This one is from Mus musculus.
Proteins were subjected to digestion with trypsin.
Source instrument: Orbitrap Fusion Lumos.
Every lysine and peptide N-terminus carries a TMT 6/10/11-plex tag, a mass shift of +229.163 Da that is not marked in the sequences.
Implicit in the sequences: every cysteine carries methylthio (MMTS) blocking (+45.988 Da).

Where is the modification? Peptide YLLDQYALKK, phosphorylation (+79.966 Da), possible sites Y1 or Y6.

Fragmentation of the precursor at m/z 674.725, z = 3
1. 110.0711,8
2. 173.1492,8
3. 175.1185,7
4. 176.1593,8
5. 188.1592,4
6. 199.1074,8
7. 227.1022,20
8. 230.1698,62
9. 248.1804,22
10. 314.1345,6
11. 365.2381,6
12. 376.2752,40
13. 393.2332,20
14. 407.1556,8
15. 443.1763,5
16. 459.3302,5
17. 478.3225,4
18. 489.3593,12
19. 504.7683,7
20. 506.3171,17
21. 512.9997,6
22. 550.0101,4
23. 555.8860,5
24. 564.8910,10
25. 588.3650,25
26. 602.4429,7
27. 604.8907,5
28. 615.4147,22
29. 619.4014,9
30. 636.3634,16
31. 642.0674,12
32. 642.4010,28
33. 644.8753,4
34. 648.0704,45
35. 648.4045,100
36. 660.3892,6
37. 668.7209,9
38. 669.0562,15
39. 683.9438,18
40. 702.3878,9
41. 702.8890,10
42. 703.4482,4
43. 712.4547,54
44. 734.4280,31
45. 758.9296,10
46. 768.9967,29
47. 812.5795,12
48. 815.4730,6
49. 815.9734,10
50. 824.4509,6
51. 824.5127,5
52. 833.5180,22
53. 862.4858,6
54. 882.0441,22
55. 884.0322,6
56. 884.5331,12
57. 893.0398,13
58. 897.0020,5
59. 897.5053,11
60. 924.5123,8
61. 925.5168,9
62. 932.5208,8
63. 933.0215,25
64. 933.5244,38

The site turns out to be Y6: YLLDQY[+79.9663]ALKK. There is a fit between b1 at 393.2332, b2 at 506.3171 and b4 at 734.4280 and Y6, and none between b1 at 393.2332, b2 at 506.3171 and b4 at 734.4280 and Y1.

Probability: 95%
Assigned peaks:
376.2752 y1
459.3302 y4++
644.8753 y6++
702.3878 y7++
758.9296 y8++
815.4730 y9++
393.2332 b1
506.3171 b2
619.4014 b3
734.4280 b4
862.4858 b5
636.3634 y6-NH3++
365.2381 a1
478.3225 a2
642.0674 precursor-H3PO4+++
668.7209 precursor-H2O+++
669.0562 precursor-NH3+++
230.1698 cleaved tag
702.8890 y7++ isotope
815.9734 y9++ isotope